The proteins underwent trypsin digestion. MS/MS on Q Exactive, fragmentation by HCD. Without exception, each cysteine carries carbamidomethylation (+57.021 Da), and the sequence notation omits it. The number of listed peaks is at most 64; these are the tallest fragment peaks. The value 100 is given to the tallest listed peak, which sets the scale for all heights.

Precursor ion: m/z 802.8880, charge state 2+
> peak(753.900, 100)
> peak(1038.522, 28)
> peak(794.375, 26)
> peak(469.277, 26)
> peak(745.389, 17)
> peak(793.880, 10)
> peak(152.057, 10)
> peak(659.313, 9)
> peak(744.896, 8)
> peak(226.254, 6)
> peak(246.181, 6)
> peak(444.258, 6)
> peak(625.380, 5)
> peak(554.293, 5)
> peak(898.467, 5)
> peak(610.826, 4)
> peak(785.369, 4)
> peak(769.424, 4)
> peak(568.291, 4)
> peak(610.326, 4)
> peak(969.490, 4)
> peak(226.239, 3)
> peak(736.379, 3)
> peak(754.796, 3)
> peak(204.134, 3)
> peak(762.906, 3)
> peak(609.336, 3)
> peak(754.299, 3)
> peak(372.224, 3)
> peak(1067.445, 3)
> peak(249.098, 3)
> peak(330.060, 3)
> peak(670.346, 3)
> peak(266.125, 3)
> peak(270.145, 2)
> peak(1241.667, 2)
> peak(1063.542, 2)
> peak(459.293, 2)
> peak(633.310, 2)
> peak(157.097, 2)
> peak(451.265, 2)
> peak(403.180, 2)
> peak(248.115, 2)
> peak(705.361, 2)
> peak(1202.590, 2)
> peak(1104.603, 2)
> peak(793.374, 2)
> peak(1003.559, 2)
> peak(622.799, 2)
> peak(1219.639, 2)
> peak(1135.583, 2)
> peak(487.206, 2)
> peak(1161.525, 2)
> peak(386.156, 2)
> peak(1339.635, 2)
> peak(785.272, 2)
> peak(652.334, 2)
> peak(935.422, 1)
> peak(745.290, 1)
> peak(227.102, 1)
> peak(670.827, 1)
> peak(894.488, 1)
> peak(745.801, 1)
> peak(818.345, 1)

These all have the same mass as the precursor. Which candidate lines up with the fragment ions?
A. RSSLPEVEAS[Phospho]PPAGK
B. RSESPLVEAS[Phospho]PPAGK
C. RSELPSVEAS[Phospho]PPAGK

A

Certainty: 99%
Labelled peaks: y2 (204.134), y4 (372.224), y5 (469.277), y9 (935.422), y11 (1161.525), b4 (444.258), b6 (670.346), b7 (769.424), b8 (898.467), b9 (969.490), y7-H3PO4 (609.336), y8-H2O (818.345), y11-H3PO4 (1063.542), b6-H2O (652.334), b10-H3PO4 (1038.522), b11-H3PO4 (1135.583), b11-H3PO4++ (568.291), p-H3PO4++ (753.900), p-H2O++ (793.880), p-NH3++ (794.375), PE internal (227.102)